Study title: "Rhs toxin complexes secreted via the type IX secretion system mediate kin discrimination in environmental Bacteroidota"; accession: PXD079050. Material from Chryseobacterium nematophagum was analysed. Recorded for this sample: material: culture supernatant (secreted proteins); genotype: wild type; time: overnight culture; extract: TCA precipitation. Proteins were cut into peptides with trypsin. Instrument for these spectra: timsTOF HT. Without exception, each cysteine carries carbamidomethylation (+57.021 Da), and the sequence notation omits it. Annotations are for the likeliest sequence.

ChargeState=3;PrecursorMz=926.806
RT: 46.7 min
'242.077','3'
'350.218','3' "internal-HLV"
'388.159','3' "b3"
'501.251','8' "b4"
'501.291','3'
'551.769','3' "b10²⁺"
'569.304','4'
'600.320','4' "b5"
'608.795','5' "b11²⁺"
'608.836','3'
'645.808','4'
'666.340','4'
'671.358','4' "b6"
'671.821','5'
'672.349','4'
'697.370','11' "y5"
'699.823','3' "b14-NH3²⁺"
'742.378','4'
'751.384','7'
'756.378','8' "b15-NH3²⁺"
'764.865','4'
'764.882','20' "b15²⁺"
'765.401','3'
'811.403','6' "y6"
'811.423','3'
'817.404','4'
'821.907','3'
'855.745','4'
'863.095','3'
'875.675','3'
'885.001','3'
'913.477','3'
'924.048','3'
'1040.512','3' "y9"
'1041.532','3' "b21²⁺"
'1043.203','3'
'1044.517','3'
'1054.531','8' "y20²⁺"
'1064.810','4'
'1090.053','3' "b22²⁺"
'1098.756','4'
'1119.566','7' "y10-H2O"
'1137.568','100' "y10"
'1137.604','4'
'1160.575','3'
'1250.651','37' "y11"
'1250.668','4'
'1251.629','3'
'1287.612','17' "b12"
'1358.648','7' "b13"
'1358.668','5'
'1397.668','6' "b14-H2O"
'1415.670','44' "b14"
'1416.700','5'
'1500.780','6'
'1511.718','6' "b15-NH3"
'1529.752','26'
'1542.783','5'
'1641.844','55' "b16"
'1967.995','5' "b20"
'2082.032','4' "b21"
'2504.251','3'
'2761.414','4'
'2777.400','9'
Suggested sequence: SYHLVAPNYGNAAGILPGTANPYYVR
Est. probability: 99%
Modified residues: none | Theoretical neutral mass: 2777.3925 Da | Intensity explained: 70% | Bond coverage: 15 of 25 | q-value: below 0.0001 | Organism: Chryseobacterium nematophagum | Neutral mass: 2777.396 Da | Residues the ladder does not order: S1-H3, P7-G10, G18-A20, Y23-R26